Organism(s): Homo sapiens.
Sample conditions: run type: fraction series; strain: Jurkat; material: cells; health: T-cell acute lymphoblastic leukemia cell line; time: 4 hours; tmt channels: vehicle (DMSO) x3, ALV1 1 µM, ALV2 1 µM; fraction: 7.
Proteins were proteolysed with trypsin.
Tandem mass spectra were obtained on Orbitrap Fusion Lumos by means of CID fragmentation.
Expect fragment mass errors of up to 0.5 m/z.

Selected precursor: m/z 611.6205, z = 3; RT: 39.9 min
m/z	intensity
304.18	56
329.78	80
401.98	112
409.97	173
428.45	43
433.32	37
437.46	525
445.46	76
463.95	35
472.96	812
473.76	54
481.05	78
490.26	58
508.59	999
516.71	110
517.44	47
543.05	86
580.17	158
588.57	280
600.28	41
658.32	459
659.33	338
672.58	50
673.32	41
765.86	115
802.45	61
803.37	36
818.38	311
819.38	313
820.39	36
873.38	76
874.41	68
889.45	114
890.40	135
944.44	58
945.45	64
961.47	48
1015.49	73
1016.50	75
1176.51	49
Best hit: (+229.16)-AENEEAAAC(+57.02)PAWER, probability 0.99
PTMs: a TMT 6/10/11-plex tag on the N-terminus and carbamidomethylation on C9
Elemental formula: C74[13C]4H118N21[15N]O27S
Mass error: +1.9 ppm
Share of listed intensity explained: 71%
Backbone bonds with an ion: 8 of 13
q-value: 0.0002
From protein: Microtubule-associated protein 1A (MAP1A, P78559)
Location: 2377-2390
Species: Homo sapiens
Order taken from the database: A1-E4, P10-A11, E13-R14
Peak annotations: 304.18 is y2 | 490.26 is y3 | 658.32 is y5 | 329.78 is y5++ | 818.38 is y6 | 409.97 is y6++ | 889.45 is y7 | 445.46 is y7++ | 516.71 is y9++ | 673.32 is b4 | 802.45 is b5 | 401.98 is b5++ | 873.38 is b6 | 437.46 is b6++ | 944.44 is b7 | 472.96 is b7++ | 1015.49 is b8 | 508.59 is b8++ | 588.57 is b9++ | 463.95 is b7-H2O++ | 803.37 is b5 13C